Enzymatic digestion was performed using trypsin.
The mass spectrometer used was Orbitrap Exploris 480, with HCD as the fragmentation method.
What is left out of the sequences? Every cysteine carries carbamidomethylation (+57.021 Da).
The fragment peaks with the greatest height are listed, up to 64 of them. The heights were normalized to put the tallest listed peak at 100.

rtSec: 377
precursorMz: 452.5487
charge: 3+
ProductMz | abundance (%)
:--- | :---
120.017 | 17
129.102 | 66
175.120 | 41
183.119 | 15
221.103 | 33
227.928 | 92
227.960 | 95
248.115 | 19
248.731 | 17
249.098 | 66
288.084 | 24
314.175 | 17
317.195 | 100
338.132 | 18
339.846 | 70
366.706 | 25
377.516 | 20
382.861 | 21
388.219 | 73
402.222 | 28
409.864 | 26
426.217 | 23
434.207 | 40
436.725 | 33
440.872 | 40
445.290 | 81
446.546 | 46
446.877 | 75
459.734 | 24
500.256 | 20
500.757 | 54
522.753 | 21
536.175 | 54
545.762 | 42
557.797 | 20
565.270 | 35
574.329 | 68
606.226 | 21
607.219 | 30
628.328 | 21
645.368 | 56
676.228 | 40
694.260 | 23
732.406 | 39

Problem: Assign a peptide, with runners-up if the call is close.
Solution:
1) QHGDDASAEKAAR, very strong, 99%

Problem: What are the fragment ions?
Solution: 175.120 [y1]; 248.115 [b2-H2O]; 249.098 [b2-NH3]; 288.084 [internal GDD]; 317.195 [y3]; 366.706 [y7^2+]; 402.222 [y8^2+]; 409.864 [y12^3+]; 445.290 [y4]; 446.546 [prec-H2O^3+]; 446.877 [prec-NH3^3+]; 459.734 [y9^2+]; 536.175 [b5-NH3]; 545.762 [y11^2+]; 574.329 [y5]; 606.226 [b6-H2O]; 607.219 [b6-NH3]; 645.368 [y6]; 732.406 [y7]